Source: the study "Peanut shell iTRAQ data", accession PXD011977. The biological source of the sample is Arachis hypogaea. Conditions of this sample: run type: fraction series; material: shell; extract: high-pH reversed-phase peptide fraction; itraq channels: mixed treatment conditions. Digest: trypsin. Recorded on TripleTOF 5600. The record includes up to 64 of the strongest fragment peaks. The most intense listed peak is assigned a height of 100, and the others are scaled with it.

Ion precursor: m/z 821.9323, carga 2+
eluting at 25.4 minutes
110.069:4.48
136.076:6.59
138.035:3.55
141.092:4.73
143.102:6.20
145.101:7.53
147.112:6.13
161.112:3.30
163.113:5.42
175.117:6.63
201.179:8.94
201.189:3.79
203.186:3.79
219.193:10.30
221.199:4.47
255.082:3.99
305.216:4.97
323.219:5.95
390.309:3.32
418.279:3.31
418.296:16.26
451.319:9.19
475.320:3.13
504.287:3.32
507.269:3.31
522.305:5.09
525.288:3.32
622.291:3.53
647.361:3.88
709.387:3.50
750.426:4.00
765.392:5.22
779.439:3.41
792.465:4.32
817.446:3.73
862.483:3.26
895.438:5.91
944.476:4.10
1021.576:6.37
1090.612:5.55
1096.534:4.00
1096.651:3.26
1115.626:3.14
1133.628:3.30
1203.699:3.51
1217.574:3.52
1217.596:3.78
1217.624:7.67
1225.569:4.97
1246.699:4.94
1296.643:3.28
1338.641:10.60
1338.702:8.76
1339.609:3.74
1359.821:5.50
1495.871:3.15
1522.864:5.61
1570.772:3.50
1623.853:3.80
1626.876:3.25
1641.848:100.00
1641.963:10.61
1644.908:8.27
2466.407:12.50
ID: [iTRAQ8plex]-LESGSDVELFSR (high, 90%)
Modifications: an iTRAQ 8-plex tag on the N-terminus
Molecular formula: C64[13C]7H115N18[15N]O25
Error: -1.0 ppm
Share of listed intensity explained: 11%
Bond coverage: 5 of 11
Precursor neutral mass: 1641.850 Da
Peak identities:
110.069:4.48 [unassigned]
136.076:6.59 [unassigned]
138.035:3.55 [unassigned]
141.092:4.73 [unassigned]
143.102:6.20 [unassigned]
145.101:7.53 [unassigned]
147.112:6.13 [unassigned]
161.112:3.30 [unassigned]
163.113:5.42 [unassigned]
175.117:6.63 [y1]
201.179:8.94 [unassigned]
201.189:3.79 [unassigned]
203.186:3.79 [unassigned]
219.193:10.30 [unassigned]
221.199:4.47 [unassigned]
255.082:3.99 [unassigned]
305.216:4.97 [unassigned]
323.219:5.95 [unassigned]
390.309:3.32 [a1]
418.279:3.31 [unassigned]
418.296:16.26 [b1]
451.319:9.19 [unassigned]
475.320:3.13 [unassigned]
504.287:3.32 [y4-18]
507.269:3.31 [unassigned]
522.305:5.09 [y4]
525.288:3.32 [unassigned]
622.291:3.53 [unassigned]
647.361:3.88 [unassigned]
709.387:3.50 [unassigned]
750.426:4.00 [y6]
765.392:5.22 [unassigned]
779.439:3.41 [unassigned]
792.465:4.32 [unassigned]
817.446:3.73 [unassigned]
862.483:3.26 [unassigned]
895.438:5.91 [unassigned]
944.476:4.10 [unassigned]
1021.576:6.37 [unassigned]
1090.612:5.55 [unassigned]
1096.534:4.00 [y10]
1096.651:3.26 [unassigned]
1115.626:3.14 [unassigned]
1133.628:3.30 [unassigned]
1203.699:3.51 [unassigned]
1217.574:3.52 [unassigned]
1217.596:3.78 [unassigned]
1217.624:7.67 [unassigned]
1225.569:4.97 [y11]
1246.699:4.94 [unassigned]
1296.643:3.28 [unassigned]
1338.641:10.60 [unassigned]
1338.702:8.76 [unassigned]
1339.609:3.74 [unassigned]
1359.821:5.50 [unassigned]
1495.871:3.15 [unassigned]
1522.864:5.61 [unassigned]
1570.772:3.50 [unassigned]
1623.853:3.80 [unassigned]
1626.876:3.25 [unassigned]
1641.848:100.00 [unassigned]
1641.963:10.61 [unassigned]
1644.908:8.27 [unassigned]
2466.407:12.50 [unassigned]